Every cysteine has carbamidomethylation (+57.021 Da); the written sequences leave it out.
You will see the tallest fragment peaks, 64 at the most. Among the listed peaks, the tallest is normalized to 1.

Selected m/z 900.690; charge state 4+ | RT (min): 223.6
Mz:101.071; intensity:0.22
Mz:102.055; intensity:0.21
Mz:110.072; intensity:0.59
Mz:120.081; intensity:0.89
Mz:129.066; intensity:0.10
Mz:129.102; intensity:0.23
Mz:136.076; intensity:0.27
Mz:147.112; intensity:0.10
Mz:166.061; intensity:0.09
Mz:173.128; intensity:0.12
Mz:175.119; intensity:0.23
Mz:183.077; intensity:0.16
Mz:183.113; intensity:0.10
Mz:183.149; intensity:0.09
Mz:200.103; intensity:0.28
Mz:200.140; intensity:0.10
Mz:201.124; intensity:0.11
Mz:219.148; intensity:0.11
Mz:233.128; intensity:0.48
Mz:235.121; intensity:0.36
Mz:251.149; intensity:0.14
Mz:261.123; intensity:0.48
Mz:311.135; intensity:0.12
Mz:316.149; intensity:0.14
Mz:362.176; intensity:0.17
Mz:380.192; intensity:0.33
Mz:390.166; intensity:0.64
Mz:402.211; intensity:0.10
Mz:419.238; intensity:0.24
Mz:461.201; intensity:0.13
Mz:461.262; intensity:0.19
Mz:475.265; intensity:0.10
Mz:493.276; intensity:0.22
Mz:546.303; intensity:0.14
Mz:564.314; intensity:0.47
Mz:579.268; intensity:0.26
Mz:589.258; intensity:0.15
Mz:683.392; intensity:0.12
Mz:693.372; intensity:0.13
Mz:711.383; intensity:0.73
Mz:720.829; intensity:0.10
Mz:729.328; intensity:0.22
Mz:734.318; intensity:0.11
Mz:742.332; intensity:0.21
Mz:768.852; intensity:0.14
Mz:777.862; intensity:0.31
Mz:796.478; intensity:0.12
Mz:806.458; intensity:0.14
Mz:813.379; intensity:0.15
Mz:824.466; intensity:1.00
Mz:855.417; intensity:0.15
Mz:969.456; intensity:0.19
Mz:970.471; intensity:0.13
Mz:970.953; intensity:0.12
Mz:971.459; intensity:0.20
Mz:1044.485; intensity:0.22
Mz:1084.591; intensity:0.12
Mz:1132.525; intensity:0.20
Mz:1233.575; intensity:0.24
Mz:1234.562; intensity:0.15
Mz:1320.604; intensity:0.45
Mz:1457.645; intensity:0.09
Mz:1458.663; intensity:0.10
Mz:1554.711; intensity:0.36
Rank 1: EIHLAFLPYEAQVFSLDAPHSTYNLYCPFR at M+1
Probability: 0.60
Alternative assignments: EIHLAFLPYEAQ(+0.98)VFSLDAPHSTYNLYCPFR [0.30]
Species: Homo sapiens
Ion assignments (best match):
175.119	y1
419.238	y3
579.268	y4
742.332	y5
855.417	y6
969.456	y7
1132.525	y8
1233.575	y9
1320.604	y10
729.328	y11(2+)
1554.711	y12
777.862	y12(2+)
813.379	y13(2+)
970.953	y16(2+)
1044.485	y17(2+)
380.192	b3
493.276	b4
564.314	b5
711.383	b6
824.466	b7
461.262	b8(2+)
1084.591	b9
402.211	y3-NH3
768.852	y12-H2O(2+)
475.265	b4-H2O
546.303	b5-H2O
693.372	b6-H2O
806.458	b7-H2O
102.055	a1
173.128	int. SL-CO
183.113	int. SL-H2O
200.103	int. AQ
201.124	int. SL
233.128	int. PY-CO
235.121	int. PH
251.149	int. IH
261.123	int. PY
316.149	int. SLD
390.166	int. PYE
461.201	int. PYEA
589.258	int. PYEAQ
101.071	imm Q
110.072	imm H
120.081	imm F
136.076	imm Y
971.459	y16(2+) isotope

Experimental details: Sample from Homo sapiens. The sample: strain: ZR-75-1; material: cultured breast cancer cells; health: breast carcinoma cell line; method: label-free LC-MS/MS, Q Exactive. The peptides come from proteins digested with trypsin. Fragmentation type: HCD.